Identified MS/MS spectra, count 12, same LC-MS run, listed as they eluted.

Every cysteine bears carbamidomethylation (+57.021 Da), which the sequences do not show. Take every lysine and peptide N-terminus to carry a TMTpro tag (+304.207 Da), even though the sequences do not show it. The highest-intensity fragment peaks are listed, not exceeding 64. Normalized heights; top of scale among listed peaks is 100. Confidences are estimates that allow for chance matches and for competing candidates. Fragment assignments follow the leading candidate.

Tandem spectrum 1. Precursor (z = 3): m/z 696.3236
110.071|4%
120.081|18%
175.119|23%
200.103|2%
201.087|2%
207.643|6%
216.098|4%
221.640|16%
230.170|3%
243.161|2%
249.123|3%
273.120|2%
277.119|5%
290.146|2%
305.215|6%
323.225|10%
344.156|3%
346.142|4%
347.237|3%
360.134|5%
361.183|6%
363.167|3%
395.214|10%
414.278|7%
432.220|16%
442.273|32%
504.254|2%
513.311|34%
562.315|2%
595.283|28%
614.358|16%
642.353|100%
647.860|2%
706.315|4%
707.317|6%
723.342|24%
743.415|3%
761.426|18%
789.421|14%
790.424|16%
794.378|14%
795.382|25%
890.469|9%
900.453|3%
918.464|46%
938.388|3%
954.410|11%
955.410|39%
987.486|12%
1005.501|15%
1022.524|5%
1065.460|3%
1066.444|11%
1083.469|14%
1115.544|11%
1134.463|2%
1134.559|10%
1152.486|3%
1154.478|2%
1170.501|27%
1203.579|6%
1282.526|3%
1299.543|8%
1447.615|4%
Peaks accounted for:
ion	m/z
y1	175.119
y2	290.146
y3	361.183
y4	432.220
y5	595.283
y6	723.342
y7	794.378
y8	954.410
b1	442.273
b1(2+)	221.640
b2	513.311
b3	642.353
b4	789.421
b4(2+)	395.214
b5	918.464
b6	1005.501
y2-NH3	273.120
y3-NH3	344.156
y6-NH3	706.315
b5-H2O	900.453
b6-H2O	987.486
b7-H2O	1115.544
a1	414.278
a3	614.358
a4	761.426
a5	890.469
AQ internal	200.103
AE internal	201.087
SQ internal	216.098
EF-CO internal	249.123
EF internal	277.119
QCA internal	360.134
AQY internal	363.167
imm. H	110.071
imm. F	120.081
whole tag	305.215
Likeliest peptide: HAEFESQCAQYAADR (confidence 99%)
Explained intensity: 70%; Cleavages seen: 14 of 14; Protein's organism: Rattus norvegicus; Order not fixed by the main ion series: none

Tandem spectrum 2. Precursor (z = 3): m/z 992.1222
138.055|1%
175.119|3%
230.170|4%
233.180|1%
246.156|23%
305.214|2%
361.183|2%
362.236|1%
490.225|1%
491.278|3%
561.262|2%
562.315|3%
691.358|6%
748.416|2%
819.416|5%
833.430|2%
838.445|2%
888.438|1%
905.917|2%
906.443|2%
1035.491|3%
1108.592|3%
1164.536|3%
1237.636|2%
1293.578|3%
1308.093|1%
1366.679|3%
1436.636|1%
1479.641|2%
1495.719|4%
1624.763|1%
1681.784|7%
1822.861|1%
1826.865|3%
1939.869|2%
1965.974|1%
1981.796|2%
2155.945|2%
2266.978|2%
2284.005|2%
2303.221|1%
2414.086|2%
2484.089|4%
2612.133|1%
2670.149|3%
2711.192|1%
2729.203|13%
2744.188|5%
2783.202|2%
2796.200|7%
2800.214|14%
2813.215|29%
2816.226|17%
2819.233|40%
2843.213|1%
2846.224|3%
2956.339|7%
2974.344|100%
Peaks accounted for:
ion	m/z
y1	175.119
y2	246.156
y3	361.183
y4	490.225
y5	561.262
y7	1108.592
y8	1237.636
y9	1366.679
y10	1495.719
y11	1624.763
y12	1681.784
y13(2+)	905.917
y14	1939.869
y16	2155.945
y17	2284.005
y19	2484.089
b1	362.236
b2	491.278
b3	562.315
b4	691.358
b5	819.416
b6	906.443
b7	1035.491
b8	1164.536
b9	1293.578
b11	1479.641
b15	1981.796
b16	2414.086
b19	2729.203
y17-NH3	2266.978
b6-H2O	888.438
b19-H2O	2711.192
b20-NH3	2783.202
precursor	2974.344
EDKA internal	748.416
whole tag	305.214
Likeliest peptide: GEAEQSEEEGEEEEDKAEDAR (confidence 99%)
Explained intensity: 60%; Cleavages seen: 20 of 20; Protein's organism: Rattus norvegicus; Order not fixed by the main ion series: none

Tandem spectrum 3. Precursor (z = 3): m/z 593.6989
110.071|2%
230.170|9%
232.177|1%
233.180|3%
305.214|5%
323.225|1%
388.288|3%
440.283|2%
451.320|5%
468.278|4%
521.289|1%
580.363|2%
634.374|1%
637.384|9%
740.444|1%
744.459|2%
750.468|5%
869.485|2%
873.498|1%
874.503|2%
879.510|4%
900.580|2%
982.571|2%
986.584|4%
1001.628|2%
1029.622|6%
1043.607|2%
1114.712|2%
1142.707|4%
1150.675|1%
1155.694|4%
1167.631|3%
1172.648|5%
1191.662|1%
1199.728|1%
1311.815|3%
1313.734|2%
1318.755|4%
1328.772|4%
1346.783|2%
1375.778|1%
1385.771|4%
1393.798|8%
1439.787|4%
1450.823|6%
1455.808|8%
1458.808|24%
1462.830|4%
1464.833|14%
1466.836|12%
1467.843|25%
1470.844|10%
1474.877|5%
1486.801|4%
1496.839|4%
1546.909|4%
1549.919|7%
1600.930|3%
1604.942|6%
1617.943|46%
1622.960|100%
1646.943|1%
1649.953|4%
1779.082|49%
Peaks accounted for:
ion	m/z
y1	451.320
y2	580.363
y3	637.384
y4	750.468
y5	879.510
y6	1311.815
b1	468.278
b2	900.580
b3	1029.622
b4	1142.707
b5	1199.728
b6	1328.772
a1	440.283
a3	1001.628
a4	1114.712
precursor	1779.082
whole tag	305.214
Likeliest peptide: YKELGEK (confidence 90%)
Explained intensity: 23%; Cleavages seen: 6 of 6; Protein's organism: Rattus norvegicus; Order not fixed by the main ion series: none

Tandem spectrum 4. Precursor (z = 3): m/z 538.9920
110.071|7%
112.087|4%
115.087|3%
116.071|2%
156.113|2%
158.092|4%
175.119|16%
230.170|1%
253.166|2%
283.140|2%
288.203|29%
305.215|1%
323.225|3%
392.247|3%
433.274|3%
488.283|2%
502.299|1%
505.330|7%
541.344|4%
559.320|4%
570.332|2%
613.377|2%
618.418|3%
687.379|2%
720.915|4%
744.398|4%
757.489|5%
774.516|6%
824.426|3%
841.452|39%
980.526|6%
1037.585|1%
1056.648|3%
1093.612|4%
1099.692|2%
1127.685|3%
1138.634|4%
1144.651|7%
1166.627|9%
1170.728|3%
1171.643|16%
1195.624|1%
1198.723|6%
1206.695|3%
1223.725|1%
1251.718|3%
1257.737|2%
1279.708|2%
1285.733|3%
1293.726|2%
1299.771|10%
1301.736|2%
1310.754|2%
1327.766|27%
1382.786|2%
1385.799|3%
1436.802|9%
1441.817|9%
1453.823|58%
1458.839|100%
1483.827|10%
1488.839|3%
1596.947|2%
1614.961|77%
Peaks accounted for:
ion	m/z
y1	175.119
y2	288.203
y4	488.283
y5	559.320
y6	687.379
y7	744.398
y8	841.452
y11	1223.725
b1	392.247
b2	505.330
b3	618.418
b4	774.516
b7	1056.648
b8	1127.685
b9	1198.723
b10	1327.766
y1-NH3	158.092
y8-NH3	824.426
y9-NH3	980.526
y10-NH3	1093.612
y11-NH3	1206.695
b4-NH3	757.489
a8	1099.692
a9	1170.728
a10	1299.771
precursor	1614.961
PGQ internal	283.140
imm. R-NH3	112.087
whole tag	305.215
Likeliest peptide: SLLRPGQAAELR (confidence 99%)
Explained intensity: 50%; Cleavages seen: 11 of 11; Protein's organism: Rattus norvegicus; Order not fixed by the main ion series: none

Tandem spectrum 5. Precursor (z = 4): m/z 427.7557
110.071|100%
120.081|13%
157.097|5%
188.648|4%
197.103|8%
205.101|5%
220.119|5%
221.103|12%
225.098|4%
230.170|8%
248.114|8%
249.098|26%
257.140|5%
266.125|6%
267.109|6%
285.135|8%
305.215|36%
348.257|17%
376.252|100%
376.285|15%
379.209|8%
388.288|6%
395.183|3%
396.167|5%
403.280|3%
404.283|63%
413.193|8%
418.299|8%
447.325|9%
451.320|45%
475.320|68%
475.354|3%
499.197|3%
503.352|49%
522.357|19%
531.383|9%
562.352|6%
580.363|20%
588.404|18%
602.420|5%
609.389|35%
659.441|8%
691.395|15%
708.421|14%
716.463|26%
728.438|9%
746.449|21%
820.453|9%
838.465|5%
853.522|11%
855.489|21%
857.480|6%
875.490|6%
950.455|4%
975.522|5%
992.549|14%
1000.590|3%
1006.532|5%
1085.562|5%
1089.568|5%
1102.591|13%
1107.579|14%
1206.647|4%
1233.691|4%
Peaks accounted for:
ion	m/z
y1	451.320
y2	580.363
y3	708.421
y4	855.489
y5	992.549
y7	1233.691
b1	376.252
b2	475.320
b3	588.404
b4	716.463
b5	853.522
b6	1000.590
y2-H2O	562.352
y3-NH3	691.395
y4-NH3	838.465
y5-NH3	975.522
y6-H2O	1102.591
a1	348.257
a2	447.325
HF-CO internal	257.140
QH internal	266.125
HF internal	285.135
IQH internal	379.209
QHF internal	413.193
imm. H	110.071
imm. F	120.081
whole tag	305.215
Likeliest peptide: AVIQHFQEK (confidence 99%)
Explained intensity: 59%; Cleavages seen: 8 of 8; Protein's organism: Rattus norvegicus; Order not fixed by the main ion series: none

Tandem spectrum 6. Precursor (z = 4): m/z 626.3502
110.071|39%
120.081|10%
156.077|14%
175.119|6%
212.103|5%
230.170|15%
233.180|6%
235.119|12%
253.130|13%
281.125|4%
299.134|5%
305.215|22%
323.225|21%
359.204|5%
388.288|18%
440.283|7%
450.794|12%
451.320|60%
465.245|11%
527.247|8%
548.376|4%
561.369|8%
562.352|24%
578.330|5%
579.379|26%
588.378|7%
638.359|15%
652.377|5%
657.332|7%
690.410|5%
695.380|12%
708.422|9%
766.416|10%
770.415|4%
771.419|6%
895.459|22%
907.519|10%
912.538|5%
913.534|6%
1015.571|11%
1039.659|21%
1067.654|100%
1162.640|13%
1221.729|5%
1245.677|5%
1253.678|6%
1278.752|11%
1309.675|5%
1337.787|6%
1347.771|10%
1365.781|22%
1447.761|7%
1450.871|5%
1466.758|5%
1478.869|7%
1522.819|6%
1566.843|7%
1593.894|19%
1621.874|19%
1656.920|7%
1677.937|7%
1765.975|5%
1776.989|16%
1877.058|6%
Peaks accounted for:
ion	m/z
y1	451.320
y2	579.379
y3	708.422
b1	465.245
b2	578.330
b4	1067.654
b6	1221.729
b7	1278.752
b8	1365.781
b9	1478.869
b10	1593.894
y2-H2O	561.369
y2-NH3	562.352
y3-H2O	690.410
b8-H2O	1347.771
a4	1039.659
a8	1337.787
a9	1450.871
PGG internal	212.103
PGGS internal	299.134
PGGSLD internal	527.247
whole tag	305.215
Likeliest peptide: CIGKPGGSLDNSEQK (confidence 99%)
Explained intensity: 48%; Cleavages seen: 11 of 14; Protein's organism: Rattus norvegicus; Order not fixed by the main ion series: G3-K4, P5-G6, N11-S12

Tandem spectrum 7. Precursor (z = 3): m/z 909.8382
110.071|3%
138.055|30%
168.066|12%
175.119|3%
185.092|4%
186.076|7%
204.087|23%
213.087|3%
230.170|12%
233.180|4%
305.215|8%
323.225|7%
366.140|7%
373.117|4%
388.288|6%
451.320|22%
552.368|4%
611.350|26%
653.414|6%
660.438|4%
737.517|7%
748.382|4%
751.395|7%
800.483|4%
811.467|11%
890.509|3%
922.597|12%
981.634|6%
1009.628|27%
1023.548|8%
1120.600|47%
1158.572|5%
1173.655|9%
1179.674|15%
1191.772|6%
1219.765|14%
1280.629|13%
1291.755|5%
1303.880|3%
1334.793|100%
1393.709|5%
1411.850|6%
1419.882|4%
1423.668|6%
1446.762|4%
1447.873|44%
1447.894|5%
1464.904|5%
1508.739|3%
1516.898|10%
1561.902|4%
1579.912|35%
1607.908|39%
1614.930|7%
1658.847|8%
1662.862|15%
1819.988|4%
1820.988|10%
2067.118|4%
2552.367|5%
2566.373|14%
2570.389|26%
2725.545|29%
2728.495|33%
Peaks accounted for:
ion	m/z
y1	451.320
y2	611.350
y4	811.467
y6	1023.548
y7	1120.600
y8	1280.629
y9	1393.709
y10	1508.739
b1	737.517
b3	922.597
b4	1009.628
b6	1219.765
b7	1334.793
b8	1447.873
b9	1607.908
b11	1819.988
y5-H2O	890.509
a4	981.634
a6	1191.772
a8	1419.882
a9	1579.912
SP internal	185.092
PD internal	213.087
CPD internal	373.117
whole tag	305.215
Likeliest peptide: KGQSPLDLCPDPSLCK (confidence 99%)
Explained intensity: 55%; Cleavages seen: 12 of 15; Protein's organism: Rattus norvegicus; Order not fixed by the main ion series: G2-Q3, P5-L6, S13-L14

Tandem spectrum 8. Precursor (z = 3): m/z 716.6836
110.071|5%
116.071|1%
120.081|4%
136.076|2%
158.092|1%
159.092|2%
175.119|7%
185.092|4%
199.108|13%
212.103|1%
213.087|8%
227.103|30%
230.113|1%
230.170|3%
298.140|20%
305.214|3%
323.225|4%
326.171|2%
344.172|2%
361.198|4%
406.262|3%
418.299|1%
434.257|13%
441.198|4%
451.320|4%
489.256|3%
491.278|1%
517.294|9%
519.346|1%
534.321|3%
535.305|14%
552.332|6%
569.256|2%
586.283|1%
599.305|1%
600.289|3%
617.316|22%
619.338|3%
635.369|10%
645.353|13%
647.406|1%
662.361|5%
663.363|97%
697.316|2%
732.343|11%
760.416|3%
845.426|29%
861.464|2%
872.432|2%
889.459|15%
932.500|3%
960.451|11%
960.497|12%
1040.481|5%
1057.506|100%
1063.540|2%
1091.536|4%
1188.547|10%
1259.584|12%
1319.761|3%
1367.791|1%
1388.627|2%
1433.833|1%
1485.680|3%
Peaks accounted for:
ion	m/z
y1	175.119
y2	361.198
y3	489.256
y4	617.316
y5	732.343
y6	845.426
y7	960.451
y8	1057.506
y9	1188.547
y10	1259.584
y11	1388.627
y12	1485.680
b1	434.257
b2	535.305
b3	663.363
b4	760.416
b5	889.459
b6	960.497
b7	1091.536
y1-NH3	158.092
y2-NH3	344.172
y4-H2O	599.305
y4-NH3	600.289
y8-NH3	1040.481
b2-H2O	517.294
b3-H2O	645.353
b5-NH3	872.432
a1	406.262
a3	635.369
a5	861.464
a6	932.500
a7	1063.540
PD-CO internal	185.092
PE-CO internal	199.108
TQ-H2O internal	212.103
PD internal	213.087
PE internal	227.103
TQ internal	230.113
PEA internal	298.140
PDL internal	326.171
PDLD internal	441.198
PDLDQ internal	569.256
PDLDQQ internal	697.316
imm. W	159.092
whole tag	305.214
Likeliest peptide: ETQPEAMPDLDQQWR (confidence 99%)
Explained intensity: 91%; Cleavages seen: 14 of 14; Protein's organism: Rattus norvegicus; Order not fixed by the main ion series: none

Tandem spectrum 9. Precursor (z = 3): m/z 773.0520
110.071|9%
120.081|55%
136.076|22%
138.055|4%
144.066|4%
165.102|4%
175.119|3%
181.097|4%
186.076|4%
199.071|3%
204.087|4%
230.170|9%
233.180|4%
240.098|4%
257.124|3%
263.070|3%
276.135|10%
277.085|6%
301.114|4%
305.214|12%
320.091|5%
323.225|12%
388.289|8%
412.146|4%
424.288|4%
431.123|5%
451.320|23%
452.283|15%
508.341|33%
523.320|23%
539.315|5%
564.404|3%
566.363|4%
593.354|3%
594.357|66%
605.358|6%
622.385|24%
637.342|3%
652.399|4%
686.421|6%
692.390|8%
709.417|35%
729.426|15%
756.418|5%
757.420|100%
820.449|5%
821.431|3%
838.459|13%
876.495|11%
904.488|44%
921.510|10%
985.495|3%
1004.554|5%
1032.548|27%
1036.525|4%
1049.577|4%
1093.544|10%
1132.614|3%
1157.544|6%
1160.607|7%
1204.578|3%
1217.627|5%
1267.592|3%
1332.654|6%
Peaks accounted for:
ion	m/z
y1	451.320
y2	508.341
y3	622.385
y4	709.417
y5	838.459
y6	985.495
y8	1157.544
b1	452.283
b2	523.320
b3	594.357
b4	757.420
b5	904.488
b6	1032.548
b7	1160.607
b8	1217.627
b9	1332.654
y3-NH3	605.358
y4-NH3	692.390
y5-H2O	820.449
y5-NH3	821.431
y7-CH4SO	1036.525
y8-CH4SO	1093.544
y9-H2O	1267.592
a1	424.288
a3	566.363
a4	729.426
a5	876.495
a6	1004.554
a7	1132.614
QQ internal	257.124
DM(ox) internal	263.070
FQ internal	276.135
M(ox)E internal	277.085
QGD internal	301.114
GDM(ox) internal	320.091
imm. F	120.081
imm. Y	136.076
whole tag	305.214
Likeliest peptide: FAAYFQQGDM(ox)ESNGK (confidence 99%)
Explained intensity: 83%; Cleavages seen: 14 of 14; Protein's organism: Rattus norvegicus; Order not fixed by the main ion series: none

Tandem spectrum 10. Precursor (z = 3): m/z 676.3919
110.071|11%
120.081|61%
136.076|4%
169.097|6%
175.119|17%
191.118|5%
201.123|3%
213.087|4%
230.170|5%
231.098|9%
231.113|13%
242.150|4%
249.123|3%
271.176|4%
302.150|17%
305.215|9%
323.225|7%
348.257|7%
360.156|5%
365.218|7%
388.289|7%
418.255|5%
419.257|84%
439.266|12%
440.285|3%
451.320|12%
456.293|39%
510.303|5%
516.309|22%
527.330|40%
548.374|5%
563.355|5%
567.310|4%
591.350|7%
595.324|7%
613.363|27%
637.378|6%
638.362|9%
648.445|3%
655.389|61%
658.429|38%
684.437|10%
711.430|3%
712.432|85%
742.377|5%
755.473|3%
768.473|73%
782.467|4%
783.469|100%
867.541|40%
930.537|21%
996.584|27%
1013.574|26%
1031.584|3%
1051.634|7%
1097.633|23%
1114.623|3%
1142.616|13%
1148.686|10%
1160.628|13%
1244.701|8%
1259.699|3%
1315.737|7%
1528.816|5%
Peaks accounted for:
ion	m/z
y1	175.119
y4	456.293
y5	527.330
y6	655.389
y7	768.473
y8	867.541
y9	996.584
y10	1097.633
y11	1244.701
y12	1315.737
b1	419.257
b2	516.309
b3	613.363
b4	712.432
b5	783.469
b6	930.537
b7	1031.584
b8	1160.628
b9	1259.699
y2-NH3	271.176
y4-NH3	439.266
y5-NH3	510.303
y6-NH3	638.362
b7-H2O	1013.574
b8-H2O	1142.616
a4	684.437
a5	755.473
AP internal	169.097
TE-H2O internal	213.087
TE internal	231.098
FT-H2O internal	231.113
LQ internal	242.150
FT internal	249.123
PPVA internal	365.218
imm. F	120.081
whole tag	305.215
Likeliest peptide: NPPVAFTEVLQAPAIR (confidence 99%)
Explained intensity: 81%; Cleavages seen: 13 of 15; Order not fixed by the main ion series: P13-I15

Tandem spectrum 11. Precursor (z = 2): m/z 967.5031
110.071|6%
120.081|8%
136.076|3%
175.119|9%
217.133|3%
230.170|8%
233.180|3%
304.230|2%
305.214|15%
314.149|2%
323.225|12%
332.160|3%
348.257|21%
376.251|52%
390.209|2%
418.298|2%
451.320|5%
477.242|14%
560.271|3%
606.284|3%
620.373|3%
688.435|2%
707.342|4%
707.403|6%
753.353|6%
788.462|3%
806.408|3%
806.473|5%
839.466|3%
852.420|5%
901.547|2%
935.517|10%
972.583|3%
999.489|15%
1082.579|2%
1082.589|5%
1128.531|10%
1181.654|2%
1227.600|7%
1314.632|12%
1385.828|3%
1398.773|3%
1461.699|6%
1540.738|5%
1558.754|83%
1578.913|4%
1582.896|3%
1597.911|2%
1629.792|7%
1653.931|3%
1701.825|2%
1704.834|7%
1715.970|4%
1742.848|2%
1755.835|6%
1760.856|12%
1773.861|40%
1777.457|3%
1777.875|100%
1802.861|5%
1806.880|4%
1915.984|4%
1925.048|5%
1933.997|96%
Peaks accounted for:
ion	m/z
y1	175.119
y4	390.209
y5	477.242
y6	606.284
y7	753.353
y8	852.420
y9	999.489
y10	1128.531
y11	1227.600
y12	1314.632
y13	1461.699
y14	1558.754
b1	376.251
b3	620.373
b4	707.403
b5	806.473
b6	935.517
b7	1082.589
b8	1181.654
y14-H2O	1540.738
b5-H2O	788.462
a1	348.257
precursor	1933.997
PFS-H2O internal	314.149
PFS internal	332.160
PFSVE internal	560.271
PFSVEF internal	707.342
imm. F	120.081
whole tag	305.214
Likeliest peptide: APFSVEFVFESGSAR (confidence 99%)
Explained intensity: 60%; Cleavages seen: 12 of 14; Protein's organism: Rattus norvegicus; Order not fixed by the main ion series: G12-A14

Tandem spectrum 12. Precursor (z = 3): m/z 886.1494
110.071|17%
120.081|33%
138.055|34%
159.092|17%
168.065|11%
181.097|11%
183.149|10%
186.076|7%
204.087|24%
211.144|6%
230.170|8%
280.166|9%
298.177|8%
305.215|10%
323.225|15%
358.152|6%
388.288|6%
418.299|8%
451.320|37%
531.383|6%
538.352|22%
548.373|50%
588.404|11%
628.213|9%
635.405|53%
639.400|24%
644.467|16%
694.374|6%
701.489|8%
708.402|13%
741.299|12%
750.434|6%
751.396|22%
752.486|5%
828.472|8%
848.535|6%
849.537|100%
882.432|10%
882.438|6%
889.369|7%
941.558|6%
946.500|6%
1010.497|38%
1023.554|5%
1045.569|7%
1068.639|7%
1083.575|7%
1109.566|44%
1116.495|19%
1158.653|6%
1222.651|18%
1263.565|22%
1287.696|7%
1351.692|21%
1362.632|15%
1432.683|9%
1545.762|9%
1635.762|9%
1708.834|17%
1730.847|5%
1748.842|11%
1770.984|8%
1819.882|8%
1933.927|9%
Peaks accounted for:
ion	m/z
y1	451.320
y2	538.352
y3	639.400
y4	752.486
y5	849.537
b1	418.299
b3	694.374
b4	751.396
b5	882.438
b6	1010.497
b7	1109.566
b8	1222.651
b9	1351.692
b12	1708.834
b6-CH4SO	946.500
b7-CH4SO	1045.569
b8-CH4SO	1158.653
b9-CH4SO	1287.696
WNG internal	358.152
imm. W	159.092
whole tag	305.215
Likeliest peptide: LM(ox)EGMQVLEWNGVPLTSK (confidence 99%)
Explained intensity: 43%; Cleavages seen: 14 of 17; Protein's organism: Rattus norvegicus; Order not fixed by the main ion series: M2-E3, W10-G12

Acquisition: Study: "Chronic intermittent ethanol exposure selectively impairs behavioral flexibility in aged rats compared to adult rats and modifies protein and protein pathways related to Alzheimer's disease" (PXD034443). Organism: Rattus norvegicus. Sample conditions: material: hippocampus; time: young adult (8 weeks old at start); tmt mix: ethanol gavage and water gavage rats; fraction: 9. Enzymatic digestion was performed using trypsin. Data acquired on Q Exactive HF.